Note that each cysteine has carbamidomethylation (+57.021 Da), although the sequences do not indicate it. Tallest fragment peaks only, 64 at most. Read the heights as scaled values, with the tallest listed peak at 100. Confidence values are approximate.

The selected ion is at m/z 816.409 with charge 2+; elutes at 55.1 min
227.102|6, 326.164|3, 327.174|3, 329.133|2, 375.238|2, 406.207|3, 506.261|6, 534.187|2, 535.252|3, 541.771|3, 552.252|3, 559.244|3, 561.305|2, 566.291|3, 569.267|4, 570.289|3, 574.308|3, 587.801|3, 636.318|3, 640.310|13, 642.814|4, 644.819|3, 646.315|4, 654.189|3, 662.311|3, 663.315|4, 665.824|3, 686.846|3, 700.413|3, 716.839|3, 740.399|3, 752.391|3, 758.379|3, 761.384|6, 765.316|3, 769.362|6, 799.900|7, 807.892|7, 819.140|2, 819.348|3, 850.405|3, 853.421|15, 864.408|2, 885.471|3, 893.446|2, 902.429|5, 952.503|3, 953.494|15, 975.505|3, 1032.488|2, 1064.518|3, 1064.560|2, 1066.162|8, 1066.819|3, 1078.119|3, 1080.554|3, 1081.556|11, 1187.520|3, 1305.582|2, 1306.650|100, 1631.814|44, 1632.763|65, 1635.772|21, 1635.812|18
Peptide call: EPVPEQVNVAYGAMK (99%)
Mods: none
Chemical formula: C72H114N18O23S
Explained intensity: 44%
Backbone bonds with an ion: 9 of 14
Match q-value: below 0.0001
Taxon: Flavobacterium johnsoniae
Observed mass: 1630.803 Da
Order taken from the database: E1-P2, P4-E5, G12-K15
Fragment matches: {"y12": 1306.650, "p": 1631.814, "y8": 853.421, "y6": 640.310, "p-NH3++": 807.892, "b2": 227.102, "b7-H2O": 761.384, "y5": 569.267, "b6-H2O": 662.311, "y9": 952.503, "y4": 406.207, "y12-H2O++": 644.819, "y10": 1080.554, "y5-NH3": 552.252, "b8": 893.446}

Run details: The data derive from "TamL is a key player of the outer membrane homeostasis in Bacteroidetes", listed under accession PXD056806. Species: Flavobacterium johnsoniae. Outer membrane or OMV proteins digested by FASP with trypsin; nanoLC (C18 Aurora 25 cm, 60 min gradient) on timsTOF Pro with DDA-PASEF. The sample: medium: CYE medium. The digest was prepared with trypsin. Measurements were performed with timsTOF Pro as the instrument.